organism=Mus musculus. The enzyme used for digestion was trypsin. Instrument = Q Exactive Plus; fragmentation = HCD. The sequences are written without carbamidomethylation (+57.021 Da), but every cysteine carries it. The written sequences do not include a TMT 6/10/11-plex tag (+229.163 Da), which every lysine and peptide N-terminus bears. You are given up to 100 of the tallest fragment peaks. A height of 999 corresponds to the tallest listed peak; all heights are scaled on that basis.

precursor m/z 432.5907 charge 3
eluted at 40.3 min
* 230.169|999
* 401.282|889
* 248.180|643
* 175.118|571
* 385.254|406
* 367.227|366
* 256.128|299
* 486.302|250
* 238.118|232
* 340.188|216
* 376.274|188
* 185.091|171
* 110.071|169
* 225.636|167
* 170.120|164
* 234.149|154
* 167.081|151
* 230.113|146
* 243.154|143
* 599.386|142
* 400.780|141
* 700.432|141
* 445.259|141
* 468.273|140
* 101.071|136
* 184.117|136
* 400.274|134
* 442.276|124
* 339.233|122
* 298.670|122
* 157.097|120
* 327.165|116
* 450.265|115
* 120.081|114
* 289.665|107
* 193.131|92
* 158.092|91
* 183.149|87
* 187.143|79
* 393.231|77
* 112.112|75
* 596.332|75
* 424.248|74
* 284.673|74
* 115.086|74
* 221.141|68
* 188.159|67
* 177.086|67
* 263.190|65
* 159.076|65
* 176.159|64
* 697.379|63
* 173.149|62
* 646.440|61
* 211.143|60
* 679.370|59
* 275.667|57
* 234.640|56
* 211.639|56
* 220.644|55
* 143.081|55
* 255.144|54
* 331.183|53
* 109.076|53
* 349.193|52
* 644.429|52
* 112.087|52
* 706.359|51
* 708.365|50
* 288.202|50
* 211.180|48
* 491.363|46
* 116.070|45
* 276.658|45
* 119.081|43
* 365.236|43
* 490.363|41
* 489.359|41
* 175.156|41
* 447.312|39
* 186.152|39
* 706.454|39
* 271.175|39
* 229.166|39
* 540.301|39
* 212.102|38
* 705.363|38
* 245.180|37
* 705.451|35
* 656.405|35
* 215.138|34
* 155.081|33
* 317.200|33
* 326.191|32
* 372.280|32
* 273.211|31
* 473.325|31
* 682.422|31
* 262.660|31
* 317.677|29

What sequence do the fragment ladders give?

The precursor ion (m/z 432.5907, charge 3+) has a neutral mass of 1294.750 Da.

y ladder, starting at 19.018 for water plus a proton, read from the C-terminus:
y1 175.118: +156.100 = R
y2 288.202: +113.084 = L/I
y3 385.254: +97.052 = P
y4 486.302: +101.048 = T
y5 599.386: +113.084 = L/I
y6 700.432: +101.046 = T
MH+ - last y ion: 595.33 = a gap, left open

b ions: N-terminus first, starting mass one proton (1.007):
b1 367.227: +366.220 = H with the terminal +229.16
b2 468.273: +101.046 = T
b3 596.332: +128.059 = Q
b4 697.379: +101.047 = T

The peptide HTQTLTPLR is the match, with a theoretical mass of 1294.756 Da. The steps do not tell L from I, so the letters chosen there are not shown by the ladders.

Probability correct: 99%
Peak assignments: immonium Q at 101.071 | immonium H at 110.071 | immonium R-17 at 112.087 | y1-17 at 158.092 | y1 at 175.118 | b1^2+ at 184.117 | y3^2+ at 193.131 | b2-18^2+ at 225.636 | intact tag at 230.169 | y6^3+ at 234.149 | b2^2+ at 234.640 | y2-17 at 271.175 | y2 at 288.202 | b3-18^2+ at 289.665 | b3^2+ at 298.670 | a1 at 339.233 | b4-18^2+ at 340.188 | b4^2+ at 349.193 | b1 at 367.227 | y3 at 385.254 | b2-18 at 450.265 | b2 at 468.273 | y4 at 486.302 | b3 at 596.332 | y5 at 599.386 | b4-18 at 679.370 | y6-18 at 682.422 | b4 at 697.379 | y6 at 700.432